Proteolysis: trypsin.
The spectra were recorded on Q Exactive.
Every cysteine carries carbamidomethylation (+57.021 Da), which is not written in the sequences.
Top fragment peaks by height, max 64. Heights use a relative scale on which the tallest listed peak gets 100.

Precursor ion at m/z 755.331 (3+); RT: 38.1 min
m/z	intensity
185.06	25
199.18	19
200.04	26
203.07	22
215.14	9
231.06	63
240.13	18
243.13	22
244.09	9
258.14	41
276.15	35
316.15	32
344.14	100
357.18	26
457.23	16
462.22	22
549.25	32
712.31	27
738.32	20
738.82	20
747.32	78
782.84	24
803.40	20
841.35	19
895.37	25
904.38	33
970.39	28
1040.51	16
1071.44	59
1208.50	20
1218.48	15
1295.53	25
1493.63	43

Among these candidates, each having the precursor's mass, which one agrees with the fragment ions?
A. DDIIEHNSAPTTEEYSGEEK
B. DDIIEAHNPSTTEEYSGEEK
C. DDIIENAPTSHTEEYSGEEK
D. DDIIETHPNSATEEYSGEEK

Final answer: C, DDIIENAPTSHTEEYSGEEK. The b and y ion matches total 11 for A, 11 for B, 16 for C and 11 for D.

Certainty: 0.99
Annotation: 203.07 [a2], 215.14 [int(IE-CO)], 231.06 [b2], 243.13 [int(IE)], 244.09 [int(EN)], 258.14 [y2-H2O], 276.15 [y2], 316.15 [a3], 344.14 [b3], 357.18 [int(IEN)], 457.23 [b4], 462.22 [y4], 549.25 [y5], 712.31 [y6], 738.32 [y13-H2O^2+], 738.82 [y13-H2O^2+ M+1], 747.32 [y13^2+], 782.84 [y14^2+], 841.35 [y7], 895.37 [y16-H2O^2+], 904.38 [y16^2+], 970.39 [y8], 1071.44 [y9], 1208.50 [y10], 1295.53 [y11], 1493.63 [y13]